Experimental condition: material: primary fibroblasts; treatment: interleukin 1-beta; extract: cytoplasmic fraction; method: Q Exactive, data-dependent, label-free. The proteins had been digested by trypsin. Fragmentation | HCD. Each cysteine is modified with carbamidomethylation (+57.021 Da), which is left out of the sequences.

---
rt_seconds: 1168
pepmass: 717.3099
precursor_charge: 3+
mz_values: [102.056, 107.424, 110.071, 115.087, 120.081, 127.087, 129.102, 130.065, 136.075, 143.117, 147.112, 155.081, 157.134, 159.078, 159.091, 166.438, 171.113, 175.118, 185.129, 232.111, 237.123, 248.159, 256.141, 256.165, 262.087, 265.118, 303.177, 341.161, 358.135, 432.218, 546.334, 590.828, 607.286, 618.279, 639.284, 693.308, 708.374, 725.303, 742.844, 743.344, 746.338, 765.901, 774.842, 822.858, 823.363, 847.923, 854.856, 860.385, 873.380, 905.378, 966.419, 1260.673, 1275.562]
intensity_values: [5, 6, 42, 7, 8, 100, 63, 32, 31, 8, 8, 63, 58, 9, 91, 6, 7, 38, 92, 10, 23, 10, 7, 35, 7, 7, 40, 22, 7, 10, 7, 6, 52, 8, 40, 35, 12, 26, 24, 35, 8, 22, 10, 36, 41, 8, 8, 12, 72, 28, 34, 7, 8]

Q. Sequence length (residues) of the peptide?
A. Length: 18 residues.

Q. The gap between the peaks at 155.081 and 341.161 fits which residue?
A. They sit 186.080 apart, and that matches tryptophan (W) (residue mass 186.079).

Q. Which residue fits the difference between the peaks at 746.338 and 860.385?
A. It works out to 114.047, which fits asparagine (N) (residue mass 114.043).

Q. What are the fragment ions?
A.
y1 +R 175.118
y2 +Q 303.177
y3 +E 432.218
y5 +GE 618.279
y6 +Q 746.338
y7 +N 860.385
y10^2 +M(+15.99)NR 639.284
y12^2 +GD 725.303
y13^2 +V 774.842
y14^2 +C 854.856
y15^2 +T 905.378
b2 +GP 155.081
b3 +W 341.161
y10-CH4SO^2 607.286
y12-CH4SO^2 693.308
y13-CH4SO^2 742.844
y14-CH4SO^2 822.858
y15-CH4SO^2 873.380
a2 127.087
imm E 102.056
imm W 159.091
y13-CH4SO^2+i 743.344
y14-CH4SO^2+i 823.363

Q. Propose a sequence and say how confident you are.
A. GPWTCVGDM(+15.99)NRNQGEEQR
How sure: 99%

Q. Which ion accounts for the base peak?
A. m/z 127.087, ion a2, the first 2 residues (GP), charge 1+, minus CO.

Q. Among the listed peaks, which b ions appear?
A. b2 and b3.